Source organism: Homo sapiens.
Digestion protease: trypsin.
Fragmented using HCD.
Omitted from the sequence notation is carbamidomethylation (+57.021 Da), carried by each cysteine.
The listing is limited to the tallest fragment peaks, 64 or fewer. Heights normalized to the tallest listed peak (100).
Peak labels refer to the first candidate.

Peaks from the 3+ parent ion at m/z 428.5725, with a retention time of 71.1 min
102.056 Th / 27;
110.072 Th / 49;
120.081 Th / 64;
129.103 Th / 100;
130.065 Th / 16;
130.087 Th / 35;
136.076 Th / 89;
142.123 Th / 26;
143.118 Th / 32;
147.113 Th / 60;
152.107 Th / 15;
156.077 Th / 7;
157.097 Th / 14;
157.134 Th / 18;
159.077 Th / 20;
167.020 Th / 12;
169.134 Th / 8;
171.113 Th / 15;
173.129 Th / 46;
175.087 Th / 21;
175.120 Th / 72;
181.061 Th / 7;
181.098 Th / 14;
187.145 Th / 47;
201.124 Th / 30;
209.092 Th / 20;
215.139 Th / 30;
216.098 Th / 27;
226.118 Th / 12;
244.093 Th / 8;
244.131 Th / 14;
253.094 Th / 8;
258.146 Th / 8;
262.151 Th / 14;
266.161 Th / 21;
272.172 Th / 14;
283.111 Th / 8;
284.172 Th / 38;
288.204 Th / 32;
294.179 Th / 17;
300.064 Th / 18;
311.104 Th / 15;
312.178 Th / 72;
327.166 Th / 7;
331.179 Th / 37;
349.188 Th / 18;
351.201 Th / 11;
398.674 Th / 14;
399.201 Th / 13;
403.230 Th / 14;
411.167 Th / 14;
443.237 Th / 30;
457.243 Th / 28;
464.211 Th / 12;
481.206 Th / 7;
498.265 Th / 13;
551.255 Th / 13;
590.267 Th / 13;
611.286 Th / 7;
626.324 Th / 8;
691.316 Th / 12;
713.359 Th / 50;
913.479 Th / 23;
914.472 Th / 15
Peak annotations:
* 147.113 = y1 +K
* 284.172 = y2 +H
* 399.201 = y3 +N(deam)
* 498.265 = y4 +V
* 626.324 = y5 +Q
* 713.359 = y6 +S
* 913.479 = y8 +SI
* 457.243 = y8²⁺
* 215.139 = b2 +LT
* 129.103 = y1-H2O
* 130.087 = y1-NH3
* 266.161 = y2-H2O
* 187.145 = a2
* 226.118 = GVS-H2O internal
* 244.131 = GVS internal
* 258.146 = TGV internal
* 110.072 = immonium H
Likeliest peptide: LTGVSISQVN(deam)HK (0.99)
PTMs: deamidation on N10
Calculated monoisotopic mass: 1282.6881 Da
Precursor error: +5.9 ppm
Share of listed intensity explained: 35%